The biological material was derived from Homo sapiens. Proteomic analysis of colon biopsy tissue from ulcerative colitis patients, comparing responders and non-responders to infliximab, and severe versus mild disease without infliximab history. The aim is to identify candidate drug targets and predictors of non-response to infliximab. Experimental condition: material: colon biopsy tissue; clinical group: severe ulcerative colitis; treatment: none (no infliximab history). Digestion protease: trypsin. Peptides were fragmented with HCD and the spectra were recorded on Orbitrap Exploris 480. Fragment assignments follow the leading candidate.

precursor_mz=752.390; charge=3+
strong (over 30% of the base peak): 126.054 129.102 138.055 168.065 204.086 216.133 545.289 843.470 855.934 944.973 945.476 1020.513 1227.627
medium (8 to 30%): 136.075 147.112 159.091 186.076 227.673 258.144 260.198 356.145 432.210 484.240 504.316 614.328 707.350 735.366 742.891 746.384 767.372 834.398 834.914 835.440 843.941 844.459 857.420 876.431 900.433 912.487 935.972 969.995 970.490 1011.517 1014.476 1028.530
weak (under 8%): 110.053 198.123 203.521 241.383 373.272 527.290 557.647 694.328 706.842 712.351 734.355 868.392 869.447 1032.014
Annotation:
mz,ion
147.112,y1 +K
260.198,y2 +L
504.316,y4 +PF
843.470,y7 +PQN
1227.627,y11
614.328,y11 2+
742.891,y13 2+ +EK
855.934,y15 2+ +PE
912.487,y16 2+ +L
969.995,y17 2+ +D
1020.513,y18 2+ +T
216.133,b2 +SK
159.091,b3 2+ +T
432.210,b4 +D
545.289,b5 +L
900.433,b8 +PEE
1028.530,b9 +K
706.842,b13 2+
876.431,b16 2+ +PQN
129.102,y1-H2O
198.123,b2-H2O
527.290,b5-H2O
1011.517,b9-NH3
746.384,p-H2O 3+
356.145,internal PEE
484.240,internal PEEK
970.490,y17 2+ isotope
Peptide candidates:
  SKTDLPEEKPDATPQNPFLK - 99%
Matched intensity: 50%
Cleavages seen: 11 of 19
Species: Homo sapiens
Order taken from the database: S1-K2, P6-E7, P10-T13, P14-N16, P17-F18